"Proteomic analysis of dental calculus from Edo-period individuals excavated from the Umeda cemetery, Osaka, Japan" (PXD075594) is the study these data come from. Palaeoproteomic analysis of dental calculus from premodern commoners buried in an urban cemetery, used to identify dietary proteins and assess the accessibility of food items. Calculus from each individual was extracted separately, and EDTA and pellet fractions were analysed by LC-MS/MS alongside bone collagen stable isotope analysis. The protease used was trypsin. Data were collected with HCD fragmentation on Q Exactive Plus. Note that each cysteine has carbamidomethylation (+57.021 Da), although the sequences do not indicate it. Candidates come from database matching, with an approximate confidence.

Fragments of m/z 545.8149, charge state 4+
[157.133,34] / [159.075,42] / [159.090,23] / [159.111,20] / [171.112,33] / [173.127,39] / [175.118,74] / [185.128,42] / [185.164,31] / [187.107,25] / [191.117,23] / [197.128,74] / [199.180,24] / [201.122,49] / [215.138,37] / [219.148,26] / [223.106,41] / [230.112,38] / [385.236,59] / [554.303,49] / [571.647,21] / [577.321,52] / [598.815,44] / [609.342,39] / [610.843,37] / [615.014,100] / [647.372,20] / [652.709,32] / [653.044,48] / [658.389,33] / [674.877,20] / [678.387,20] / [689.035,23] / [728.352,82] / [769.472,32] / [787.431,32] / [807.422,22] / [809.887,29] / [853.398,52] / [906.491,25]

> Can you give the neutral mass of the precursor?
A neutral mass of 2179.230 Da follows from (m/z − 1.00728) × 4.

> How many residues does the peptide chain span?
It has 18 residues.

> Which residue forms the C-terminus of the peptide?
Arginine, i.e. R.

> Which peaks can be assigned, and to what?
* 175.12 = y1
* 769.47 = y6
* 385.24 = y6(2+)
* 554.30 = y9(2+)
* 610.84 = y10(2+)
* 674.88 = y11(2+)
* 787.43 = y13(2+)
* 577.32 = y14(3+)
* 615.01 = y15(3+)
* 652.71 = y16(3+)
* 197.13 = a2
* 653.04 = y16(3+) M+1

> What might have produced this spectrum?
(pyro)-QIILRPQQISNHPEVIRR
Match probability: 99%
Next best: n/a

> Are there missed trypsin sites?
1, located after R17.